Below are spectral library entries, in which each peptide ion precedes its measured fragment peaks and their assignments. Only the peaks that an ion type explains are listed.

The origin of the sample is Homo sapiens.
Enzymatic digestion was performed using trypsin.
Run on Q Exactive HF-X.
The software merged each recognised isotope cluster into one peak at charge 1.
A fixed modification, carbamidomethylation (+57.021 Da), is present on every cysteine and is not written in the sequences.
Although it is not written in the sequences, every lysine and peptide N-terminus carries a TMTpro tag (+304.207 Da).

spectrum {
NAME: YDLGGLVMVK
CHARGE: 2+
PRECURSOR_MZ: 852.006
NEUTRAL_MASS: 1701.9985
(1252.694,173) = b9
(1153.628,280) = b8
(1120.703,118) = y8
(1022.586,620) = b7
(1007.626,149) = y7
(923.517,671) = b6
(895.521,208) = a6
(810.433,452) = b5
(780.499,216) = y4
(696.390,217) = b3
(681.430,437) = y3
(583.305,789) = b2
(550.389,341) = y2
(468.278,292) = b1
(451.320,999) = y1
(440.283,145) = a1
(305.214,747) = cleaved tag
(136.076,158) = immonium Y
}
Reliability: 0.99

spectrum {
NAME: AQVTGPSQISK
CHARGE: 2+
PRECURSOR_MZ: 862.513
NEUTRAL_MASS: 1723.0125
(1724.023,934) = precursor
(1348.778,79) = y10
(1331.754,88) = y10-NH3
(1273.707,106) = b10
(1220.719,173) = y9
(1186.677,216) = b9
(1121.650,524) = y8
(1103.643,47) = y8-H2O
(1073.592,301) = b8
(1055.579,98) = b8-H2O
(1045.595,74) = a8
(1020.602,606) = y7
(1003.573,43) = y7-NH3
(963.581,399) = y6
(946.547,38) = y6-NH3
(945.530,100) = b7
(917.538,40) = a7
(866.529,61) = y5
(853.509,38) = precursor-H2O++
(779.496,143) = y4
(762.462,60) = y4-NH3
(761.448,330) = b5
(743.438,60) = b5-H2O
(704.427,557) = b4
(686.417,63) = b4-H2O
(676.432,53) = a4
(651.437,322) = y3
(603.380,700) = b3
(575.385,278) = a3
(538.353,758) = y2
(504.311,999) = b2
(476.315,111) = a2
(451.320,452) = y1
(376.252,715) = b1
(370.172,43) = GPSQ internal
(348.257,225) = a1
(313.151,70) = PSQ internal
(305.214,326) = cleaved tag
(295.140,36) = PSQ-H2O internal
}
Reliability: 0.99

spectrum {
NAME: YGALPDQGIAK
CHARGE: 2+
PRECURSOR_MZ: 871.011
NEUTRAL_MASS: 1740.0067
(1741.020,289) = precursor
(1290.701,55) = b10
(1273.748,80) = y10
(1219.666,85) = b9
(1191.676,37) = a9
(1145.688,81) = y8
(1106.583,109) = b8
(1049.562,78) = b7
(1032.603,673) = y7
(1014.586,47) = y7-H2O
(935.552,44) = y6
(921.503,218) = b6
(820.523,196) = y5
(803.497,162) = y5-NH3
(709.422,787) = b4
(692.464,182) = y4
(681.427,219) = a4
(635.442,87) = y3
(596.338,999) = b3
(582.290,51) = PDQGIA internal
(568.343,237) = a3
(525.300,266) = b2
(522.358,476) = y2
(511.252,64) = PDQGI internal
(468.279,387) = b1
(451.321,516) = y1
(440.284,179) = a1
(398.167,79) = PDQG internal
(341.146,63) = PDQ internal
(305.214,263) = cleaved tag
(213.087,36) = PD internal
}
Reliability: 0.99

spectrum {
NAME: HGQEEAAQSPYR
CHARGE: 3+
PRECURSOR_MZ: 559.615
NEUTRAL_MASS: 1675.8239
(1235.570,82) = y11
(1050.485,440) = y9
(921.443,361) = y8
(903.434,96) = y8-H2O
(885.440,792) = b5
(792.401,999) = y7
(756.397,770) = b4
(721.363,683) = y6
(650.326,358) = y5
(633.299,101) = y5-NH3
(627.355,231) = b3
(522.267,656) = y4
(505.241,74) = y4-NH3
(499.295,558) = b2
(478.743,224) = b6++
(470.229,79) = b6-NH3++
(442.274,625) = b1
(435.236,390) = y3
(434.711,212) = b5-NH3++
(418.209,356) = y3-NH3
(414.279,293) = a1
(314.181,870) = b3++
(305.214,118) = cleaved tag
(259.093,89) = EE internal
(250.151,150) = b2++
(241.082,196) = EE-H2O internal
(221.640,371) = b1++
(186.088,93) = GQ internal
(185.093,69) = SP internal
(175.119,306) = y1
(158.093,150) = y1-NH3
(136.076,103) = immonium Y
(110.072,378) = immonium H
}
Reliability: 0.99

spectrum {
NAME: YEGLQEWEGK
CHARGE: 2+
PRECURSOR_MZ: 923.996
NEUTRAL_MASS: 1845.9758
(1846.987,664) = precursor
(1396.673,80) = b9
(1379.717,132) = y9
(1339.651,280) = b8
(1250.671,216) = y8
(1210.607,242) = b7
(1193.654,56) = y7
(1182.614,156) = a7
(1080.565,190) = y6
(1063.541,90) = y6-NH3
(1024.529,729) = b6
(996.535,152) = a6
(952.507,257) = y5
(934.497,92) = y5-H2O
(895.486,555) = b5
(867.491,141) = a5
(823.465,568) = y4
(767.427,546) = b4
(739.432,334) = a4
(654.343,524) = b3
(637.385,475) = y3
(619.375,85) = y3-H2O
(597.322,541) = b2
(569.326,146) = a2
(508.342,999) = y2
(468.279,731) = b1
(451.321,441) = y1
(440.283,408) = a1
(305.214,688) = cleaved tag
(258.109,92) = QE internal
(159.092,112) = immonium W
(136.076,46) = immonium Y
}
Reliability: 0.99